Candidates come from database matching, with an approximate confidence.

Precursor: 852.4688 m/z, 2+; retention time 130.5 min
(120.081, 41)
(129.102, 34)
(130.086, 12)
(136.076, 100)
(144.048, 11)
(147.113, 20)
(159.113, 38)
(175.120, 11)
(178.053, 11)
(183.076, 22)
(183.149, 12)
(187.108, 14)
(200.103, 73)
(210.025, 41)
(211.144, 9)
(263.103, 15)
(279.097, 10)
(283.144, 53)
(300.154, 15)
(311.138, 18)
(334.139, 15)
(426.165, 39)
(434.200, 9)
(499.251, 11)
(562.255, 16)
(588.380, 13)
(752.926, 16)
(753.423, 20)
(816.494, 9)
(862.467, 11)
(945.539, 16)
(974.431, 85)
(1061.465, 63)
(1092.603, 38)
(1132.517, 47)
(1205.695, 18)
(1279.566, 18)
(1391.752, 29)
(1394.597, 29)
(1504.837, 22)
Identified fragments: Imm-F (120.081), y1-H2O (129.102), y1-NH3 (130.086), y1 (147.113), b2-NH3 (183.076), b2 (200.103), int. LGE (300.154), b5 (499.251), y5 (588.380), y13 2+ (752.926), y13 2+ iso1 (753.423), y7 (816.494), y8 (945.539), y9 (1092.603), y10 (1205.695), y12 (1391.752), y13 (1504.837)
Possible peptides: {"AQLGEIFELDRATLK": 0.99}
Chemical formula: C76H126N20O24; Calculated monoisotopic mass: 1702.9254 Da; Error: -1.4 ppm; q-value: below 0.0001; Protein: Photosystem II CP47 reaction center protein (psbB, P56777); Observed mass: 1702.923 Da; Residues the ladder does not order: A1-Q2, G4-E5, L9-D10, R11-L14
Apparently also in the isolation window: YFDFASPWEQRSDG [z=2] - b2 (311.138), b3 (426.165), y4 (434.200), y5 (562.255), y8 (974.431), y9 (1061.465), y11 (1279.566), y12 (1394.597)

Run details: The sample analysed here came from Arabidopsis thaliana. Recorded for this sample: material: seedlings, GFP immunoprecipitate. Digestion enzyme: trypsin. Instrument used: Q Exactive Plus.